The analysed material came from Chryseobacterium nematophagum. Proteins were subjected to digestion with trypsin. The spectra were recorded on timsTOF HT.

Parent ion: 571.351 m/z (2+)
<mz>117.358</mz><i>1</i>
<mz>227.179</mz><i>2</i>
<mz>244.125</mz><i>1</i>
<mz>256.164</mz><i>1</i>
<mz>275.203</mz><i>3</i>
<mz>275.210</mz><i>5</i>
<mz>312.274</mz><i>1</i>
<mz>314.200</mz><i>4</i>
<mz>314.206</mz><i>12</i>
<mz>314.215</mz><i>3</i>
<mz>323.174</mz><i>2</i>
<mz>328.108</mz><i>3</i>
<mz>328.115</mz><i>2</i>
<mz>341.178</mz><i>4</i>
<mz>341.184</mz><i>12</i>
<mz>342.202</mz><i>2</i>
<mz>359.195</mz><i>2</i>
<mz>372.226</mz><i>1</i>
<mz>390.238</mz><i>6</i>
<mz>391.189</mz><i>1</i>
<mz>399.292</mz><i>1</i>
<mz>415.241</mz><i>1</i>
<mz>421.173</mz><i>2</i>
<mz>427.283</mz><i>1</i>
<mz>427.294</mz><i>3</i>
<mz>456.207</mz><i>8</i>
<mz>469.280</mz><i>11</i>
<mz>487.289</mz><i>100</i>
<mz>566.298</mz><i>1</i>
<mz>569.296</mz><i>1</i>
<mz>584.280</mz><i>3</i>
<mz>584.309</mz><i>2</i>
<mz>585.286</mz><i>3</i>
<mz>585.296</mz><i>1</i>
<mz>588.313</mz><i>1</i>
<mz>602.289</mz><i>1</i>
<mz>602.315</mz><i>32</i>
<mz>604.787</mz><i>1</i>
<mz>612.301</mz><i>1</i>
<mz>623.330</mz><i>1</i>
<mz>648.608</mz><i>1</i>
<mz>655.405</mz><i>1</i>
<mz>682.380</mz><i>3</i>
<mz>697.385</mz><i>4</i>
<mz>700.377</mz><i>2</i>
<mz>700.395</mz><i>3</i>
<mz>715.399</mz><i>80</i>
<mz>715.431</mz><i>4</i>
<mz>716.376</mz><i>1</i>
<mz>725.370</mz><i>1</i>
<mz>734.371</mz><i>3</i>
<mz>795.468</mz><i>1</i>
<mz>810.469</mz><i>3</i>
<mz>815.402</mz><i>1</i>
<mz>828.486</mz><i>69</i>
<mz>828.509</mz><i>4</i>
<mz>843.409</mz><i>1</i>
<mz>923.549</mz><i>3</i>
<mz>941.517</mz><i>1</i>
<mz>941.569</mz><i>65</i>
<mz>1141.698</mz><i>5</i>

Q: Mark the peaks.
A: 275.21 -> y(2)+ +KK | 390.24 -> y(3)+ +D | 487.29 -> y(4)+ +P | 602.32 -> y(5)+ +D | 715.40 -> y(6)+ +I | 828.49 -> y(7)+ +I | 941.57 -> y(8)+ +L | 314.21 -> b(3)+ +SLL | 427.29 -> b(4)+ +I | 655.41 -> b(6)+ +ID | 372.23 -> y(3)-H2O+ | 469.28 -> y(4)-H2O+ | 584.31 -> y(5)-H2O+ | 585.29 -> y(5)-NH3+ | 697.39 -> y(6)-H2O+ | 810.47 -> y(7)-H2O+ | 923.55 -> y(8)-H2O+ | 328.12 -> int. DPD | 341.18 -> int. PDK | 342.20 -> int. IID | 456.21 -> int. DPDK

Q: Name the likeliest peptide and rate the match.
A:
  SLLIIDPDKK [0.99]

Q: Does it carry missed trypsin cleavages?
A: n = 1; after K9.

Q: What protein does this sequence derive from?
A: Peroxiredoxin (D1631_16405, A0A3M7TL61), residues 123 to 132 (other genes whose proteins hold it: 1).

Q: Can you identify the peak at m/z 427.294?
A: The peak at m/z 427.294 comes from b(4)+, that is, the first 4 residues (SLLI), charge 1+.

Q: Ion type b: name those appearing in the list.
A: b3, b4 and b6.